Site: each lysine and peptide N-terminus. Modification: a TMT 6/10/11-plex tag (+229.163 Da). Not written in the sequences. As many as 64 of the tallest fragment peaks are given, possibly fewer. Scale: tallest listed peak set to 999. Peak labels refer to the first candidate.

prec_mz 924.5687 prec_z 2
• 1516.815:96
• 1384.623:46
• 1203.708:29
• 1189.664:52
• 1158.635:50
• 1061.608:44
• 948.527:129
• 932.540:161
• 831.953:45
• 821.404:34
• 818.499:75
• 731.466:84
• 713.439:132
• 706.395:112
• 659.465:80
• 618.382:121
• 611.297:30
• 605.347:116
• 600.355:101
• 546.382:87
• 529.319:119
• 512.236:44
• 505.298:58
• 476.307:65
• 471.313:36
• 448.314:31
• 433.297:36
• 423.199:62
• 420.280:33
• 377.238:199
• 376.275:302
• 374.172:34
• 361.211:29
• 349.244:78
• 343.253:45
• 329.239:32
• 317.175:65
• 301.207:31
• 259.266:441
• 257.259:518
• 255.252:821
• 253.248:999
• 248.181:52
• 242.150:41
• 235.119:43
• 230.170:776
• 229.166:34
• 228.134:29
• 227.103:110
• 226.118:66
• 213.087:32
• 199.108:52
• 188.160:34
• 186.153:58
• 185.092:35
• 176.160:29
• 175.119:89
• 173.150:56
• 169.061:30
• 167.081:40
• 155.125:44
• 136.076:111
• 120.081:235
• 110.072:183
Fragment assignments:
376.275 y1 +K
546.382 y3 +GL
659.465 y4 +I
377.238 b1 +F
476.307 b2 +V
605.347 b3 +E
706.395 b4 +T
948.527 b6 +IE
1061.608 b7 +L
1189.664 b8 +Q
349.244 a1
448.314 a2
120.081 imm(F)
230.170 tag ion
ID: FVETIELQIGLK [firm, 99%]
Mods: only the fixed ones; Chemical formula: C81[13C]8H148N16[15N]2O23; Calculated mass: 1847.1174 Da; Precursor mass error: +3.0 ppm; Cleavages seen: 9 of 11; Residues whose order the peaks leave open: I5-E6, G10-L11

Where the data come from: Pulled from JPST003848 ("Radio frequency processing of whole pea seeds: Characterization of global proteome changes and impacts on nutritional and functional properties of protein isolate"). Species of origin: Lathyrus oleraceus subsp. oleraceus. Yellow pea seeds were treated with radio frequency processing and the protein isolate was analysed by TMT-labelled global proteomics. Runs are fractions of two TMT plexes; the mixed conditions are labelled within each run. Recorded for this sample: material: seed protein isolate. Cleavage enzyme: trypsin. Analysis was carried out on Q Exactive.